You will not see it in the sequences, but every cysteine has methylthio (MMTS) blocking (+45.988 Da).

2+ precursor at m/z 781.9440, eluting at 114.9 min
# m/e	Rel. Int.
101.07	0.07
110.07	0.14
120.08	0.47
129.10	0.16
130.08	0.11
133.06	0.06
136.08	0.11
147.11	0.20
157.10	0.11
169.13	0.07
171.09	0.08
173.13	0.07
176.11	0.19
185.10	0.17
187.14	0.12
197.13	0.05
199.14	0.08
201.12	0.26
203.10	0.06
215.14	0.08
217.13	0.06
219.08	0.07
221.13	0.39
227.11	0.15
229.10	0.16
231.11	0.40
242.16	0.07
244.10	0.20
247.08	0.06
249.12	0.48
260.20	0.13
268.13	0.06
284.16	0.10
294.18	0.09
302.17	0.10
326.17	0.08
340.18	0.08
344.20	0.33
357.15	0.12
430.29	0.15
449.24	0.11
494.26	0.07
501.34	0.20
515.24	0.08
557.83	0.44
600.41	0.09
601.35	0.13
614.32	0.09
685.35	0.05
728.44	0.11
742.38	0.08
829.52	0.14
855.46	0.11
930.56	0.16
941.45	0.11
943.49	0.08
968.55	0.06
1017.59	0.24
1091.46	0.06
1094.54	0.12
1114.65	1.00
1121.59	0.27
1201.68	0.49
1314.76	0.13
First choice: FTISPSTTQVAGILK
Confidence: 0.99
PTMs: none
Formula: C71H119N17O22
Monoisotopic mass: 1561.8716 Da
Bond coverage: 10 of 14
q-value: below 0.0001
Protein match: F-actin-capping protein subunit alpha-2 (CAPZA2, P28497)
Protein's organism: Gallus gallus
Order taken from the database: F1-T2, T8-Q9, A11-I13
Assignments:
imm. F 120.08
y1 147.11
int(TI-H2O) 197.13
int(TI) 215.14
a2 221.13
b2-H2O 231.11
b2 249.12
y2 260.20
int(TIS-H2O) 284.16
int(TIS) 302.17
b3-H2O 344.20
b4 449.24
y5 501.34
int(PSTTQ) 515.24
y11 2+ 557.83
y6 600.41
y12 2+ 601.35
int(PSTTQV) 614.32
y8 829.52
y9 930.56
y10 1017.59
y11 1114.65
y12 1201.68
y13 1314.76

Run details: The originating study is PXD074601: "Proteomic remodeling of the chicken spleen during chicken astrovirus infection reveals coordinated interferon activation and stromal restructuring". The sample under study is from Gallus gallus. Digestion of the proteins employed trypsin. Recorded on Q Exactive.